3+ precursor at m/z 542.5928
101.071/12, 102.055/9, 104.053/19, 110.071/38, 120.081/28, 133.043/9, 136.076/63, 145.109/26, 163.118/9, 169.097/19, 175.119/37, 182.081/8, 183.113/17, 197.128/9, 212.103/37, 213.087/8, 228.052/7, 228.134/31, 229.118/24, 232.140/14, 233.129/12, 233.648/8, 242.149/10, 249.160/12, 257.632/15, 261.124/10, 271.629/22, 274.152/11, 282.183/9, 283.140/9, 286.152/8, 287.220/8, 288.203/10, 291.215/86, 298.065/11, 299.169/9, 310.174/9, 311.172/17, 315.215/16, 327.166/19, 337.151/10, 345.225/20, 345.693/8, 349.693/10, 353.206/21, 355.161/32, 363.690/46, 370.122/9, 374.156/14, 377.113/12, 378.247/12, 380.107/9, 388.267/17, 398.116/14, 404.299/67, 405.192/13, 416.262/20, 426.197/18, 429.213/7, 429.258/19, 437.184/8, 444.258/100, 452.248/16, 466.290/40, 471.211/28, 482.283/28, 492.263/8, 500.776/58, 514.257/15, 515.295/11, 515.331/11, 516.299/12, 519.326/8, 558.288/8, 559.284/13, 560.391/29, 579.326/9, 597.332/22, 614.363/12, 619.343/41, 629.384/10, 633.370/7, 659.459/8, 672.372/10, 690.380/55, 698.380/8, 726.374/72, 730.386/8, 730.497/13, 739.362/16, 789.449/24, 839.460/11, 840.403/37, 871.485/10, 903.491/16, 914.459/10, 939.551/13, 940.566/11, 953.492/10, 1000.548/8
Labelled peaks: 175.119 [y1] | 416.262 [y3] | 579.326 [y4] | 739.362 [y5] | 840.403 [y6] | 953.492 [y7] | 274.152 [b1] | 405.192 [b2] | 271.629 [b3^2] | 337.151 [b4^2] | 286.152 [y2-NH3] | 514.257 [a3] | 101.071 [immonium Q] | 102.055 [immonium E] | 104.053 [immonium M] | 110.071 [immonium H] | 133.043 [immonium C(cam)] | 136.076 [immonium Y] | 145.109 [intact tag]
Shortlist:
1. (itraq4)-EMHMITC(cam)YLQR (0.99)
Mods: an iTRAQ 4-plex tag on the N-terminus and carbamidomethylation on C7; Monoisotopic mass: 1624.7646 Da; Precursor error: -4.9 ppm; Intensity explained: 20%; Backbone bonds with an ion: 9 of 10; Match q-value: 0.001; Protein match: Leucine-rich repeat and death domain-containing protein 1 (Lrrd1, Q8C0R9); Taxon: Mus musculus

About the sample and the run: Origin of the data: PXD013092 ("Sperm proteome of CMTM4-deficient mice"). Sampled organism(s): Mus musculus. Recorded for this sample: material: sperm; itraq mix: Cmtm4 knockout and wild type. The digestion used trypsin. The data come from Q Exactive.